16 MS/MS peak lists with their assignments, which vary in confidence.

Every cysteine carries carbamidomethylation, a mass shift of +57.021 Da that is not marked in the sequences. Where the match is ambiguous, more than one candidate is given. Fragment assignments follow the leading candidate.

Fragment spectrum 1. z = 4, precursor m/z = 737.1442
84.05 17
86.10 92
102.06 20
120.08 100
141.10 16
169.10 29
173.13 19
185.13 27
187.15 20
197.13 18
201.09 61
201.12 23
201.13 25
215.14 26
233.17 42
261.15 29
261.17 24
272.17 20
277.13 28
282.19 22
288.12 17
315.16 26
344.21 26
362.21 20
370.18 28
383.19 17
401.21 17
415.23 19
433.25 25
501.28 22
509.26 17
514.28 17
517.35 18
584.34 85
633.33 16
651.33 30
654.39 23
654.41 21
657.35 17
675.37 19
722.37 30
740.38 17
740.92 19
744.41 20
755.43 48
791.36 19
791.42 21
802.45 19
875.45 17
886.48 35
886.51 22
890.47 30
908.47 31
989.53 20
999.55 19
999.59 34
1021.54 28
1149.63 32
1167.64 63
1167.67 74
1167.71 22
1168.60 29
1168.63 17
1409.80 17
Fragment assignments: immonium L/I = 86.10; immonium F = 120.08; a2 = 233.17; b3 = 362.21; int. PAIMTH = 651.33; y6 = 654.39; b6-H2O = 657.35; b6 = 675.37; y14++ = 740.92; y7 = 755.43; y8 = 886.48; b10 = 989.53; y9 = 999.55; y11-H2O = 1149.63; y11 = 1167.64; y13 = 1409.80
Hits:
* LFTLAESLGGFESLAELPAIMTHASVLK | good
Mods: none; Formula: C135H217N31O40S; Precursor error: -4.8 ppm; Matched intensity: 33%; Bonds covered: 10 of 27; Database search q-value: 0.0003; Residues the ladder does not order: L1-T3, L4-E6, S7-G10, F11-L14, E16-L17, P18-A19, H23-K28

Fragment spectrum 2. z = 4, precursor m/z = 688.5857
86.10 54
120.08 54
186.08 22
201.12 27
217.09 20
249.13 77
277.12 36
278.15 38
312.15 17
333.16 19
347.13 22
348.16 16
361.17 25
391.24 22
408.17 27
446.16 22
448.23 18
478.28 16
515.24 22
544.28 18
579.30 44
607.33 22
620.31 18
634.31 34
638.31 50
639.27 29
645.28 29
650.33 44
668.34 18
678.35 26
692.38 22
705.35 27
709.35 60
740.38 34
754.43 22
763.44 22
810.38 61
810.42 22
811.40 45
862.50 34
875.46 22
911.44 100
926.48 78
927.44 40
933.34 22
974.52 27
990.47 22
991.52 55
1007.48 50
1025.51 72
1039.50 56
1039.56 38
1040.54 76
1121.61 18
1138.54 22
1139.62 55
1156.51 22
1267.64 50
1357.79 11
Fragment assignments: immonium L/I = 86.10; immonium F = 120.08; a2 = 249.13; b2 = 277.12; y2 = 278.15; b3 = 348.16; y3 = 391.24; b12++ = 634.31; y6 = 709.35; b7 = 740.38; y7 = 810.38; y8 = 911.44; y9-H2O = 1007.48; b10 = 1039.50; y10 = 1156.51; b12 = 1267.64
Hits:
* FEALAAHDALVELSGAMNTTACSLMK | good
Mods: only the fixed ones; Formula: C117H191N31O39S3; Precursor error: +2.2 ppm; Matched intensity: 37%; Bonds covered: 11 of 25; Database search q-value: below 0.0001; Residues the ladder does not order: F1-E2, L4-H7, D8-L10, V11-E12, L13-A16, M17-N18, A21-S23, M25-K26

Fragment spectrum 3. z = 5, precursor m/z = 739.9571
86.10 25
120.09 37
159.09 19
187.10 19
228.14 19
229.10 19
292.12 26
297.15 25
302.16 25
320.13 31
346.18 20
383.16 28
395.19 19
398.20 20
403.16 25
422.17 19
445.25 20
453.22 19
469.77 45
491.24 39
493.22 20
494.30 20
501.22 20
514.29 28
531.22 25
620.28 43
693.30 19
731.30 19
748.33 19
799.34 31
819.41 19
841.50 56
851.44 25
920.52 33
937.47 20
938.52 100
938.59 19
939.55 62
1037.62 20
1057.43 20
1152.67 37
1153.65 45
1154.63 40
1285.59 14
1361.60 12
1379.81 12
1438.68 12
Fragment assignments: immonium L/I = 86.10; immonium W = 159.09; int. PTF = 346.18; y8++ = 469.77; y4 = 494.30; b5-H2O = 501.22; b7-NH3 = 731.30; b7 = 748.33; y7 = 841.50; y8-H2O = 920.52; y8 = 938.52; y9 = 1037.62
Hits:
* AQDGFTQWCEQMLHALNTANNLDVPTFVSFLK | tentative

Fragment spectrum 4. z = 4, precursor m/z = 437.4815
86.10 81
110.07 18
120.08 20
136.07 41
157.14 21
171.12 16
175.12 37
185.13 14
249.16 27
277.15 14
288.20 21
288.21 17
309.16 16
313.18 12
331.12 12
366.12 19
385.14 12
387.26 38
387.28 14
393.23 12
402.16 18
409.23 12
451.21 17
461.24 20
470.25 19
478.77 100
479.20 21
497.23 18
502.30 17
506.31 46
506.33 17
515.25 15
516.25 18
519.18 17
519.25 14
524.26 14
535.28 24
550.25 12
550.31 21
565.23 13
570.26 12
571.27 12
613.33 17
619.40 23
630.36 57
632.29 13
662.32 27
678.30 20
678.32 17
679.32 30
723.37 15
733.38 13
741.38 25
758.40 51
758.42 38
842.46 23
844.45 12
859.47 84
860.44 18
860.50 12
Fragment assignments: immonium L/I = 86.10; immonium Y = 136.07; a2 = 157.14; y1 = 175.12; b2 = 185.13; y2 = 288.20; int. AQSD = 402.16; y8-NH3++ = 470.25; y8++ = 478.77; b5-H2O = 497.23; y4 = 502.30; b5 = 515.25; y5-NH3 = 613.33; y5 = 630.36; b6 = 678.32; y6-NH3 = 741.38; y6 = 758.42; y7 = 859.47
Hits:
* IAQSDYIPTQQDVLR | firm
Mods: none; Formula: C76H123N21O26; Precursor error: +1.2 ppm; Matched intensity: 45%; Bonds covered: 10 of 14; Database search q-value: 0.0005; Residues the ladder does not order: I1-A2, Q3-D5, D12-V13

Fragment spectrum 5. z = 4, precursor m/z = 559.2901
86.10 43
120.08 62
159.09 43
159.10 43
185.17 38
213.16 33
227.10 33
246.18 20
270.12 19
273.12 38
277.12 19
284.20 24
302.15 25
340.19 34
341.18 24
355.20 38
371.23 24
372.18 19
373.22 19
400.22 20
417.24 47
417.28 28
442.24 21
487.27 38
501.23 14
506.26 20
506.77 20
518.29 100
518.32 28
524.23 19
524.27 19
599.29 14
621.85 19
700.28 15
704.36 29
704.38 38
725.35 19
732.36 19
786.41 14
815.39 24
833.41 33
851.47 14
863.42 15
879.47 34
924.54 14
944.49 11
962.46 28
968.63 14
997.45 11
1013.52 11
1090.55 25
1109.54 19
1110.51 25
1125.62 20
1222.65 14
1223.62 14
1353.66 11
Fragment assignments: immonium L/I = 86.10; immonium F = 120.08; immonium W = 159.09; b2 = 213.16; y2 = 246.18; int. TGN = 273.12; b3 = 284.20; int. PEL = 340.19; b4 = 371.23; y4-NH3 = 400.22; y4 = 417.24; y5 = 518.29; y6 = 704.38; y7-H2O = 815.39; y7 = 833.41; y8 = 962.46; y9 = 1109.54; b11 = 1125.62
Hits:
* IVASTLSNPELFEEWTGNVK | firm
Mods: none; Formula: C101H156N24O33; Precursor error: +2.1 ppm; Matched intensity: 44%; Bonds covered: 10 of 19; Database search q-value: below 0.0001; Residues the ladder does not order: I1-V2, T5-L11, G17-N18, V19-K20

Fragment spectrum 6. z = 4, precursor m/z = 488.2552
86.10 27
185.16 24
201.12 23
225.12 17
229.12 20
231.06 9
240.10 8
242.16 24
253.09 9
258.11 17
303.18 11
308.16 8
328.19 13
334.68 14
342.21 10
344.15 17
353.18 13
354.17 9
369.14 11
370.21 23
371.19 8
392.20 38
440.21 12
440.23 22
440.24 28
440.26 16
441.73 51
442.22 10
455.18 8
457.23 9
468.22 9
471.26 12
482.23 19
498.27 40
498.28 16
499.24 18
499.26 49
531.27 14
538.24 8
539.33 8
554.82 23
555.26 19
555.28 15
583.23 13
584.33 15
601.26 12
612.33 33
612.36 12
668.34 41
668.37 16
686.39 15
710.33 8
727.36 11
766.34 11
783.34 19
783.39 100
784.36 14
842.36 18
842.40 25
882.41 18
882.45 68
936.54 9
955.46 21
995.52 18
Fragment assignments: immonium L/I = 86.10; int. LD-CO = 201.12; b2-NH3 = 225.12; int. LD = 229.12; int. DD = 231.06; y2 = 303.18; y5++ = 334.68; int. DLL = 342.21; b3-NH3 = 353.18; b3 = 370.21; int. QEL = 371.19; y3 = 440.24; y7++ = 441.73; b4-NH3 = 482.23; y8++ = 498.27; b4 = 499.26; y4-NH3 = 538.24; y4 = 555.26; b5 = 612.33; y5 = 668.34; b6-NH3 = 710.33; b6 = 727.36; y6-NH3 = 766.34; y6 = 783.39; b7 = 842.40; y7 = 882.45; b8 = 955.46; y8 = 995.52
Hits:
* LQQELDDLLVDLDHQR | firm
Mods: none; Formula: C83H136N24O30; Precursor error: +3.2 ppm; Matched intensity: 58%; Bonds covered: 12 of 15; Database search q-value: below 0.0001; Residues the ladder does not order: L1-Q3, Q15-R16

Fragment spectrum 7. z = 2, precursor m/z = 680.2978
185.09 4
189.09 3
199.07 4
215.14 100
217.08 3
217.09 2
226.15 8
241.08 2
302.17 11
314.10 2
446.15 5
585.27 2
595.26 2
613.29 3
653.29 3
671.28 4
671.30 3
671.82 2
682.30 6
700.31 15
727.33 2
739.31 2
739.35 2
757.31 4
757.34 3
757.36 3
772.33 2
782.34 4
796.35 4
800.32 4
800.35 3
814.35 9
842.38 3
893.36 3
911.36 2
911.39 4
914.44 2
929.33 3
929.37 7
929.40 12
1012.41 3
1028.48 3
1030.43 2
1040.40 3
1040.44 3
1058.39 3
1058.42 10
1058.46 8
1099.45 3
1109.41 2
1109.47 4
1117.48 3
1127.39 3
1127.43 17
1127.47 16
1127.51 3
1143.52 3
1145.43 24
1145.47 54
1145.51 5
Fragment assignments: int. SP = 185.09; a2 = 189.09; b2-H2O = 199.07; y2 = 215.14; int. PK = 226.15; y3 = 302.17; b3-H2O = 314.10; b5 = 446.15; b7-H2O = 653.29; y6-H2O = 671.28; b7 = 671.30; int. PKEEES = 700.31; b8-H2O = 782.34; b8 = 800.35; b9-H2O = 911.39; y8 = 914.44; b9 = 929.40; y10 = 1028.48; a10 = 1030.43; b10-H2O = 1040.40; b10 = 1058.42; b11-H2O = 1127.43; y11 = 1143.52; b11 = 1145.47
Hits:
* DTDGGPKEEESPV | firm
Mods: none; Formula: C55H86N14O26; Precursor error: -2.0 ppm; Matched intensity: 64%; Bonds covered: 8 of 12; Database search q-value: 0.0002; Residues the ladder does not order: D1-T2, P6-K7, P12-V13

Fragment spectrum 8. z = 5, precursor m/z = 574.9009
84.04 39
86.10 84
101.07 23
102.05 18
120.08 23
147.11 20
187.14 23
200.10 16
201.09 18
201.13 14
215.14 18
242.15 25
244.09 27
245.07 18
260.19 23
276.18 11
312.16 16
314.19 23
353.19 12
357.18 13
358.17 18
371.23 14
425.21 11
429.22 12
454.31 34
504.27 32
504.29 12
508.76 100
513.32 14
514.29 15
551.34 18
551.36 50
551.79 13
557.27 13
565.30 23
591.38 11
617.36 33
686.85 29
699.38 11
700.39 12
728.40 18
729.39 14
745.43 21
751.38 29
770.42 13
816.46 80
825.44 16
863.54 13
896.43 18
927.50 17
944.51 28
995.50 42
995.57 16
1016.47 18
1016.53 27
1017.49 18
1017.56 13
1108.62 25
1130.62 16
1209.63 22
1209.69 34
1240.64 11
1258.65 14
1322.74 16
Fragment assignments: immonium L/I = 86.10; y1 = 147.11; y2 = 260.19; int. DLQ = 357.18; y3-H2O = 371.23; y4 = 504.27; b9++ = 508.76; b4 = 513.32; b10++ = 565.30; y5 = 617.36; b12++ = 686.85; b6 = 699.38; y7 = 816.46; y8-NH3 = 927.50; y8 = 944.51; y11-NH3 = 1240.64
Hits:
* RKLDGETTDLQDQIAELQAQIDELK | good
Mods: none; Formula: C121H204N34O46; Precursor error: +0.4 ppm; Matched intensity: 36%; Bonds covered: 11 of 24; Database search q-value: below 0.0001; Residues the ladder does not order: R1-D4, G5-E6, T7-D9, Q11-D12, Q13-L17, A19-Q20, D22-E23

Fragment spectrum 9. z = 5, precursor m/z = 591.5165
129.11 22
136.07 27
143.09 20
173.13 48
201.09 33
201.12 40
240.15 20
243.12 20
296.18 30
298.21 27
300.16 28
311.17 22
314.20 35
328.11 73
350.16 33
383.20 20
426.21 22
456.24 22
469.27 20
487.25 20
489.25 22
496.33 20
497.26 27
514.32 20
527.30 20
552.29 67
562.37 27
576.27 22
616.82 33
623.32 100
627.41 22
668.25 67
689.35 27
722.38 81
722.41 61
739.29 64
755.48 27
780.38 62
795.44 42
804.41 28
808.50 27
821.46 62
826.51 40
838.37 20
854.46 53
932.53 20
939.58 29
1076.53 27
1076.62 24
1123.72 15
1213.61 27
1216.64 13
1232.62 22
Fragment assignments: immonium Y = 136.07; a2 = 173.13; b2 = 201.12; int. PDD = 328.11; b5 = 514.32; y11++ = 616.82; y5 = 623.32; b6 = 627.41; y6 = 722.38; b7 = 755.48; y14++ = 780.38; y7-NH3 = 804.41; b8-H2O = 808.50; y7 = 821.46; b8 = 826.51; b9 = 939.58; b11 = 1123.72; y11 = 1232.62
Hits:
* TVLLSLQALLAAAEPDDPQDAVVANQYK | good
Mods: none; Formula: C131H213N33O44; Precursor error: +0.6 ppm; Matched intensity: 42%; Bonds covered: 12 of 27; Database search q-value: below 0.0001; Residues the ladder does not order: T1-V2, L3-S5, L10-A11, A12-E14, P15-D17, P18-A21, A24-K28

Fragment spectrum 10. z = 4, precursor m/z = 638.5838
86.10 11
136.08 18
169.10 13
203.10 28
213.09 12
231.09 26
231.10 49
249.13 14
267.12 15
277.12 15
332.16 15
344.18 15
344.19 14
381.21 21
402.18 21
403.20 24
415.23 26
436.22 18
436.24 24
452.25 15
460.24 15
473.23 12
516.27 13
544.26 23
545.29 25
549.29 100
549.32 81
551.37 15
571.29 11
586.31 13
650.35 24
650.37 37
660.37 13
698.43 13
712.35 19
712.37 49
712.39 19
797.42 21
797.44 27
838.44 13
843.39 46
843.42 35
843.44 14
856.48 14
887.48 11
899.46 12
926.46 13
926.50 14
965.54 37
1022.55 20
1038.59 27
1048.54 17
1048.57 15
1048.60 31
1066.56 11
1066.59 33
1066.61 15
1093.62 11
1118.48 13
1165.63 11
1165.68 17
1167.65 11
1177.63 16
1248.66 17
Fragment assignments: immonium L/I = 86.10; immonium Y = 136.08; a2 = 203.10; b2-H2O = 213.09; b2 = 231.10; int. TVM = 332.16; b3 = 344.18; y3 = 381.21; y4 = 452.25; a5 = 516.27; b5 = 544.26; y5 = 549.29; y6 = 712.37; y7 = 843.42; y16++ = 899.46
Hits:
* TELAEPIAIRPTSETVMYPAYAK | good
Mods: none; Formula: C115H183N27O36S; Precursor error: +0.8 ppm; Matched intensity: 30%; Bonds covered: 9 of 22; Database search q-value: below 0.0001; Residues the ladder does not order: T1-E2, A4-E5, P6-I7, A8-V16, Y21-K23

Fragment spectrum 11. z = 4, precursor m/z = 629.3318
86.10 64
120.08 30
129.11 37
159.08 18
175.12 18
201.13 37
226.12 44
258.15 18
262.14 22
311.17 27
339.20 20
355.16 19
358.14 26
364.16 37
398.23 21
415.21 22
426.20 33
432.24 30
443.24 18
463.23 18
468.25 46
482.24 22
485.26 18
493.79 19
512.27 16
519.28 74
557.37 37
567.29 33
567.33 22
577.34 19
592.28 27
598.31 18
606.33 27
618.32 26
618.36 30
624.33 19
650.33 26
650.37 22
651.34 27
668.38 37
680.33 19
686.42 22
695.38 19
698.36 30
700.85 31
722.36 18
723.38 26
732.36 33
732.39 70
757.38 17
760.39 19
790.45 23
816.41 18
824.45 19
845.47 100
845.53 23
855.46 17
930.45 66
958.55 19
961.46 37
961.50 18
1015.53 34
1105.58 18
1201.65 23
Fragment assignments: y2 = 262.14; int. DANG = 358.14; y4 = 432.24; int. PQIE = 468.25; y5 = 519.28; b6-H2O = 606.33; b6 = 624.33; y7 = 732.39; b8 = 824.45; y8 = 845.47; y9 = 958.55
Hits:
* GVPQIEVTFDIDANGILNVSAVDK | good
Mods: none; Formula: C111H180N28O38; Precursor error: -1.3 ppm; Matched intensity: 25%; Bonds covered: 8 of 23; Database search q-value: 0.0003; Residues the ladder does not order: G1-E6, V7-T8, F9-G15, N18-V19, A21-V22, D23-K24

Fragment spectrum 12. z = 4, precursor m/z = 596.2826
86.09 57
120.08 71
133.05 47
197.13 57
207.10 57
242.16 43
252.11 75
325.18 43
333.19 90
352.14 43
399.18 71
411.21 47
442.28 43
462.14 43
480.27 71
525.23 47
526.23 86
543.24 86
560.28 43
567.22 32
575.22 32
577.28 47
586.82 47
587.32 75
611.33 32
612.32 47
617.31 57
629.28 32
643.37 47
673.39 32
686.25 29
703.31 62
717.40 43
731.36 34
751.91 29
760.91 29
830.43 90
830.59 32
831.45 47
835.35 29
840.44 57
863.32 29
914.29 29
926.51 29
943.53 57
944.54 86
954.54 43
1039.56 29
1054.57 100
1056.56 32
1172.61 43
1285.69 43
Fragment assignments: immonium L/I = 86.09; immonium F = 120.08; y2 = 333.19; int. NHF = 399.18; y3 = 480.27; b5-H2O = 525.23; b5 = 543.24; y9++ = 586.82; y4 = 617.31; b6-NH3 = 686.25; y5 = 731.36; y6 = 830.43; y13++ = 840.44; b7 = 863.32; y9 = 1172.61; y10 = 1285.69
Hits:
* QLEGDCCSFITQLVNHFWK | firm
Mods: only the fixed ones; Formula: C106H156N28O31S2; Precursor error: +3.4 ppm; Matched intensity: 35%; Bonds covered: 10 of 18; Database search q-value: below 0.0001; Residues the ladder does not order: Q1-D5, S8-F9, T11-L13, W18-K19

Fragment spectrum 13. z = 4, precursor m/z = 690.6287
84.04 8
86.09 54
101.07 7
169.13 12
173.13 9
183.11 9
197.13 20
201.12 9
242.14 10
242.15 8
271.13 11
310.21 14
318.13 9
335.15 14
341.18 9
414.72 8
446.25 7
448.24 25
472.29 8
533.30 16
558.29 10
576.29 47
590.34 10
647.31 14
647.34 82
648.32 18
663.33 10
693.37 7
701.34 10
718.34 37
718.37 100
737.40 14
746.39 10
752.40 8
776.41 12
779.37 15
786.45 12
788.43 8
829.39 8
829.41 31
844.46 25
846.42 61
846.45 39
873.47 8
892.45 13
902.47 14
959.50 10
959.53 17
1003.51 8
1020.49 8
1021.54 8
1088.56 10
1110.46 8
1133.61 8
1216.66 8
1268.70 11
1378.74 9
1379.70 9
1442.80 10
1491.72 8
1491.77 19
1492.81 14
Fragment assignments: immonium L/I = 86.09; immonium Q = 101.07; a2 = 173.13; b2-H2O = 183.11; int. PV = 197.13; y2-NH3 = 318.13; y2 = 335.15; b4-H2O = 341.18; y3 = 448.24; y4 = 576.29; y5 = 647.34; y6-NH3 = 701.34; y6 = 718.37; b14-H2O++ = 737.40; b14++ = 746.39; y7-NH3 = 829.39; b16++ = 844.46; y7 = 846.42; b9 = 902.47; y8 = 959.50; y11 = 1268.70; b14 = 1491.77
Hits:
* ISASLQSQSPEHLLPVLIQAAQLCR | good
Mods: only the fixed ones; Formula: C120H203N35O37S; Precursor error: +2.1 ppm; Matched intensity: 54%; Bonds covered: 10 of 24; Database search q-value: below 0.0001; Residues the ladder does not order: I1-S9, P10-L14, P15-V16, C24-R25

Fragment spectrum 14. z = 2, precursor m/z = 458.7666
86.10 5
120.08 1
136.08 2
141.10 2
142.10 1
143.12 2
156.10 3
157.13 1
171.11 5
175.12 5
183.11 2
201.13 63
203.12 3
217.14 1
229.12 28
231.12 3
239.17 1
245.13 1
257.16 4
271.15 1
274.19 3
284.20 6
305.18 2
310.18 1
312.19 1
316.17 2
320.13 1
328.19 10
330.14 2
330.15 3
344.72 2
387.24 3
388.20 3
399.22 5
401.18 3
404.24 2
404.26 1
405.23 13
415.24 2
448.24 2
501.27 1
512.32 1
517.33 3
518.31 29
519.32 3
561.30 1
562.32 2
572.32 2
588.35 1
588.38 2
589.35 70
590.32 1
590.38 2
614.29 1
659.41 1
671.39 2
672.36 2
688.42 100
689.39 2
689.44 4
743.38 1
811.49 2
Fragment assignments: immonium L/I = 86.10; int. VA-CO = 143.12; int. VA = 171.11; y1 = 175.12; a2 = 201.13; int. MV-CO = 203.12; b2 = 229.12; int. MV = 231.12; y2-NH3 = 257.16; y2 = 274.19; int. IVA = 284.20; int. ALM = 316.17; b3 = 328.19; y6++ = 344.72; y3-NH3 = 388.20; b4 = 399.22; y3 = 405.23; int. VALM = 415.24; b5 = 512.32; y4 = 518.31; y5-NH3 = 572.32; y5 = 589.35; y6-NH3 = 671.39; y6 = 688.42
Hits:
* DIVALMVR | firm
Mods: none; Formula: C40H73N11O11S; Precursor error: -2.8 ppm; Matched intensity: 84%; Bonds covered: 6 of 7; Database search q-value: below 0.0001; Residues the ladder does not order: D1-I2

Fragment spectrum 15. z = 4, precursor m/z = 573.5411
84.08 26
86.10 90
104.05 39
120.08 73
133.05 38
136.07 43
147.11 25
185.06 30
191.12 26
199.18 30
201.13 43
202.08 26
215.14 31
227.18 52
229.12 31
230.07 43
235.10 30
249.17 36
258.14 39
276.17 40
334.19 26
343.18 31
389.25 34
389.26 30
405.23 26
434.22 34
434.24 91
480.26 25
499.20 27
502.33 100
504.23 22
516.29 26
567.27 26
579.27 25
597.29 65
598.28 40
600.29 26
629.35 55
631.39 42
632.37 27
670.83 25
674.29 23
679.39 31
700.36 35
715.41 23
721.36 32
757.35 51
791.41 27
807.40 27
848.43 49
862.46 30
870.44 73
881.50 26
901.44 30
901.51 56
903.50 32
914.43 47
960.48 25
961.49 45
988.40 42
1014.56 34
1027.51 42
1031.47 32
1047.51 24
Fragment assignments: immonium L/I = 86.10; immonium F = 120.08; y2 = 276.17; y3 = 389.25; y4 = 502.33; y6 = 791.41; y7 = 848.43; b8 = 914.43; b9 = 1027.51
Hits:
* SAQFEHTLLVTDTGCEILTR | good
Mods: only the fixed ones; Formula: C98H159N27O34S; Precursor error: +3.9 ppm; Matched intensity: 21%; Bonds covered: 7 of 19; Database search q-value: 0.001; Residues the ladder does not order: S1-L8, V10-T13, C15-E16, T19-R20

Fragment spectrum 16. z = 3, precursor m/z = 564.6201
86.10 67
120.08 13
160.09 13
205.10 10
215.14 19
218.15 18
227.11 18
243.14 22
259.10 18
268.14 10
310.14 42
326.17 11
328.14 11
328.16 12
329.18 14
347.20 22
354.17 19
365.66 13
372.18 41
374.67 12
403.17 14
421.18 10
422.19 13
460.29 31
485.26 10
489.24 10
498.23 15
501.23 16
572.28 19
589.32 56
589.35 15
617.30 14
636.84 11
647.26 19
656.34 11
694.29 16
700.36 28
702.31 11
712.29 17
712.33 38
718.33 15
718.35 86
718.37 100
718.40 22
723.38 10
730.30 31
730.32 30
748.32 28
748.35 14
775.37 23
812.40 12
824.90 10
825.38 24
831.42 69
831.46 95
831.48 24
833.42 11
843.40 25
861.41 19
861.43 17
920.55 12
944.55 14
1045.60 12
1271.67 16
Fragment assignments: immonium L/I = 86.10; a2 = 205.10; y2 = 218.15; y3-H2O = 329.18; y3 = 347.20; int. LEE-H2O = 354.17; int. LEE = 372.18; b4-H2O = 403.17; b4 = 421.18; y4 = 460.29; int. LLEE = 485.26; y5 = 589.32; b6 = 647.26; y6-H2O = 700.36; y6 = 718.37; b7-H2O = 730.30; b7 = 748.32; y7 = 831.46; b8-H2O = 843.40; b8 = 861.41; y8 = 944.55; y9 = 1045.60; y11 = 1271.67
Hits:
* MTSTPETLLEEIEAK | firm
Mods: none; Formula: C72H122N16O28S; Precursor error: +2.9 ppm; Matched intensity: 47%; Bonds covered: 9 of 14; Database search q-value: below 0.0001; Residues the ladder does not order: M1-T4, P5-E6, A14-K15

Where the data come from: Sample: Homo sapiens. Tryptic peptides from 4 µg cell lysate, injected onto 2 m monolithic silica C18 capillary column (100 µm i.d.), 8 h gradient at 500 nL/min, TripleTOF 5600. The enzyme used for digestion was trypsin. The mass spectrometer used for acquisition was TripleTOF 5600.